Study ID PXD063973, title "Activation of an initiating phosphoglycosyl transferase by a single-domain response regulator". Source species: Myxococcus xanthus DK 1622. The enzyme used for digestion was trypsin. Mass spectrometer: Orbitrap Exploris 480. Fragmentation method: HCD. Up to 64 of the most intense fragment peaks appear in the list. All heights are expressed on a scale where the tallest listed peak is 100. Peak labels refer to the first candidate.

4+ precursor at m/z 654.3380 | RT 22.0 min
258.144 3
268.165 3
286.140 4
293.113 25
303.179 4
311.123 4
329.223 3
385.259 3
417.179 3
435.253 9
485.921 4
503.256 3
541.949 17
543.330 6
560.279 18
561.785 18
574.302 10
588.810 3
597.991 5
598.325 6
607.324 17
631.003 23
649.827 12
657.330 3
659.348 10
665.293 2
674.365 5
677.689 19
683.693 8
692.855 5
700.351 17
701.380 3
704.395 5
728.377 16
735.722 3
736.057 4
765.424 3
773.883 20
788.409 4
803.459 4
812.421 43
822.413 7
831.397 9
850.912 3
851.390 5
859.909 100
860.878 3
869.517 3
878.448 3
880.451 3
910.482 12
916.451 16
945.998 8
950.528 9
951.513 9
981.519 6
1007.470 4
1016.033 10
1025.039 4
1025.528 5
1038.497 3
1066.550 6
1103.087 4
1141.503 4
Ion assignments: 812.421 b16++; 293.113 y2-H2O; 631.003 b19+++; 607.324 b18+++; 541.949 b16+++; 728.377 b14++; 910.482 b18++; 1016.033 b21-H2O++; 574.302 b17+++; 683.693 b21+++; 945.998 b19++; 981.519 b20++; 692.855 b13++; 286.140 internal GVE; 1025.039 b21++; 311.123 y2; 1103.087 b23++; 485.921 b14+++; 736.057 b23+++ isotope; 268.165 internal APV; 258.144 internal ASV; 735.722 b23+++; 588.810 b11++
Top hit: RGQGPETTIVHHAAPAPVAASVGVEY (99%)
Mods: none
Elemental formula: C115H180N34O36
Theoretical neutral mass: 2613.3299 Da
Error: -2.7 ppm
Backbone bonds with an ion: 11 of 25
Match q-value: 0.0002
Cleavage: one end was not made by the enzyme